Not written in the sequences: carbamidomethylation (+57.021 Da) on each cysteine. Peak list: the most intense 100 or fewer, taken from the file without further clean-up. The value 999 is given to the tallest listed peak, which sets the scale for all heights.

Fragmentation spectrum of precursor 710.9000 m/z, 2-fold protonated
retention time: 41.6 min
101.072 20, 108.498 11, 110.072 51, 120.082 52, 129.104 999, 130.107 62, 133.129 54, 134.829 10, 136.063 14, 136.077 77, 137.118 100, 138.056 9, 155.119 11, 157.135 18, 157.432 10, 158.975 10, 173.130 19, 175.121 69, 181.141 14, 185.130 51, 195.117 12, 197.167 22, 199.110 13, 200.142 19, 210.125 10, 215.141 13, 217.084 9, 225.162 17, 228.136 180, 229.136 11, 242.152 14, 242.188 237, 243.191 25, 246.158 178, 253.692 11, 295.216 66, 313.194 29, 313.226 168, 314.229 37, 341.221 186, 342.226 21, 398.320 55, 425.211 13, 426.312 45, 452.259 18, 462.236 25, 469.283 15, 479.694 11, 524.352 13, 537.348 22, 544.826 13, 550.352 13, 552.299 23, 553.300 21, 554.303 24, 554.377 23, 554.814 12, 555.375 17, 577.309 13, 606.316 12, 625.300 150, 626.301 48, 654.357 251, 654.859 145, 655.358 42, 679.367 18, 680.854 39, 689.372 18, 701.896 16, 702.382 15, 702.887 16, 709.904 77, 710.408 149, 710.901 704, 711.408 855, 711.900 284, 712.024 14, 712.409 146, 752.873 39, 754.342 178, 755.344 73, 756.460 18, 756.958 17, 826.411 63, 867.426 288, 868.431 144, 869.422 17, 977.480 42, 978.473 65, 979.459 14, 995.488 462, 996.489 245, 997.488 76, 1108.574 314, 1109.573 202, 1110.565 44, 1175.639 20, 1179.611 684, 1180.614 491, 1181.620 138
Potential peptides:
* IKAIQLEYSEAR (near certain, 99%)
Mods: none | Calculated mass: 1419.7722 Da | Error: +9.3 ppm | Matched intensity: 67% | Bond coverage: 10 of 11 | Protein: 26S proteasome non-ATPase regulatory subunit 3 (PSMD3, O43242) | Protein's organism: Homo sapiens | Neutral mass: 1419.785 Da | Residues whose order the peaks leave open: S9-E10
Peak annotations: 101.072: Q immonium | 136.077: Y immonium | 157.135: int. AI-CO | 175.121: y1 | 185.130: int. AI | 200.142: int. KA | 217.084: int. SE | 225.162: b2-NH3 | 242.152: int. IQ | 242.188: b2 | 243.191: b2 isotope | 246.158: y2 | 295.216: b3-H2O | 313.226: b3 | 314.229: b3 isotope | 425.211: y7-H2O++ | 426.312: b4 | 462.236: y4 | 537.348: b5-NH3 | 625.300: y5 | 626.301: y5 isotope | 654.357: y11++ | 654.859: y11++ isotope | 655.358: y11++ 2nd isotope | 701.896: parent-H2O++ | 702.382: parent-NH3++ | 702.887: parent-NH3++ isotope | 710.901: parent++ | 711.408: parent++ isotope | 754.342: y6 | 755.344: y6 isotope | 867.426: y7 | 868.431: y7 isotope | 977.480: y8-H2O | 995.488: y8 | 996.489: y8 isotope | 997.488: y8 2nd isotope | 1108.574: y9 | 1109.573: y9 isotope | 1175.639: b10 | 1179.611: y10 | 1180.614: y10 isotope | 1181.620: y10 2nd isotope

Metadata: The sample under study is from Homo sapiens. Conditions of this sample: extract: whole proteome; method: triplex SILAC (light/medium/heavy), basic reversed-phase fractionation, Q Exactive; silac mix: light lenalidomide 1 uM, medium lenalidomide 10 uM, heavy DMSO; fraction: 03. The proteins had been digested by trypsin. Fragmentation method: HCD.